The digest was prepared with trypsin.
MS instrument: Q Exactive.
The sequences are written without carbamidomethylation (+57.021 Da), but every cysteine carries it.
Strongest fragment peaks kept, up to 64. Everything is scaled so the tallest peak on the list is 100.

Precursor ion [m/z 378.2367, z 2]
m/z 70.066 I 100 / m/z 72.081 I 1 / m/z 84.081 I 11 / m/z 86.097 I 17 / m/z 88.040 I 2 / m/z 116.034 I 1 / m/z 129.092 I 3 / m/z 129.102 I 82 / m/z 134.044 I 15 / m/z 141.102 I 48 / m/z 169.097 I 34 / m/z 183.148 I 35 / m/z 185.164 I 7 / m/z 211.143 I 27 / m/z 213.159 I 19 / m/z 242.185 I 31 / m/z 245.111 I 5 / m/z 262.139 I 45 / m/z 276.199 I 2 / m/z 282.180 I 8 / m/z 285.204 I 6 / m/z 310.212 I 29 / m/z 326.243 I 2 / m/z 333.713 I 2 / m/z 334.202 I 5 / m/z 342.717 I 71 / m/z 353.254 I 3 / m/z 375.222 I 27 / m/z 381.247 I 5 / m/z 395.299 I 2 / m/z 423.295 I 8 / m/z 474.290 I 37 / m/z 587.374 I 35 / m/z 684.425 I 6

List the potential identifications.
APLVLKD, confident, 99%

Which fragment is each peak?
ion	m/z
y1	134.04
y2	262.14
y3	375.22
y4	474.29
y5	587.37
y6	684.43
y6 2+	342.72
b2	169.10
b3	282.18
b4	381.25
y1-H2O	116.03
y2-NH3	245.11
y6-H2O 2+	333.71
y6-NH3 2+	334.20
a2	141.10
a4	353.25
internal-PL-CO	183.15
internal-LV-CO	185.16
internal-PL	211.14
internal-LV	213.16
internal-LK	242.19
internal-PLV	310.21
internal-LVL	326.24
internal-PLVL	423.30
imm P	70.07
imm V	72.08
imm K-NH3	84.08
imm L/I	86.10
imm D	88.04

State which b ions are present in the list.
b2, b3 and b4.

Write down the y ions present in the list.
y1, y2, y3, y4, y5 and y6.

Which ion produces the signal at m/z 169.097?
m/z 169.097: b2, the first 2 residues (AP), charge 1+.